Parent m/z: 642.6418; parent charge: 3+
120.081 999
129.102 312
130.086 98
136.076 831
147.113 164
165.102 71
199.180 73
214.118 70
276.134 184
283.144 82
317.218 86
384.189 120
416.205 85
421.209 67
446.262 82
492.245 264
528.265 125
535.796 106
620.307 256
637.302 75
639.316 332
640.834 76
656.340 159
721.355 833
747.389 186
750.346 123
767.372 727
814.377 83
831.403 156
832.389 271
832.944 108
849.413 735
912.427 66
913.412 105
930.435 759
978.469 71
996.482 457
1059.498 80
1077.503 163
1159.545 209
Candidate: KYEAFQYFQTC(pam)EAVK
P(correct): 90%
Mods: propionamide on C11 | Bond coverage: 11 of 14 | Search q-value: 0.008 | From protein: Mitotic chromosome and X-chromosome-associated protein mix-1 (mix-1, Q09591) | Position in protein: 234-248 | Observed mass: 1924.904 Da
Identified fragments:
m/z 120.081: Imm-F
m/z 721.355: y_6
m/z 136.076: Imm-Y
m/z 930.435: b_7
m/z 849.413: y_7
m/z 767.372: b_6
m/z 996.482: y_8
m/z 639.316: b_5
m/z 129.102: y_1-H2O
m/z 832.389: y_7-NH3
m/z 492.245: b_4
m/z 620.307: y_5
m/z 1159.545: y_9
m/z 276.134: FQ internal
m/z 147.113: y_1
m/z 1077.503: b_8
m/z 831.403: y_7-H2O
m/z 750.346: b_6-NH3
m/z 384.189: b_6 2+
m/z 913.412: b_7-NH3
m/z 130.086: y_1-NH3
m/z 317.218: y_3
m/z 416.205: y_7-H2O 2+
m/z 446.262: y_4
m/z 1059.498: b_8-H2O
m/z 978.469: y_8-H2O
m/z 421.209: b_3
m/z 912.427: b_7-H2O

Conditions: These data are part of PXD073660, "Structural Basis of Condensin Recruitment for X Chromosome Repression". The sample originates from Caenorhabditis elegans. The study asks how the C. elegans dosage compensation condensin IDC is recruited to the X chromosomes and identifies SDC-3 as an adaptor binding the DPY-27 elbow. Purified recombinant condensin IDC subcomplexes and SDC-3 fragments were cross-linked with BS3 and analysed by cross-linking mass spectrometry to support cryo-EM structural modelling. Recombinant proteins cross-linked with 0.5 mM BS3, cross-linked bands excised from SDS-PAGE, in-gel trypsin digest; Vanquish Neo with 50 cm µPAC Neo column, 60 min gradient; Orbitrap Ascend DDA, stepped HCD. The protease used was trypsin. Which instrument? Orbitrap Ascend.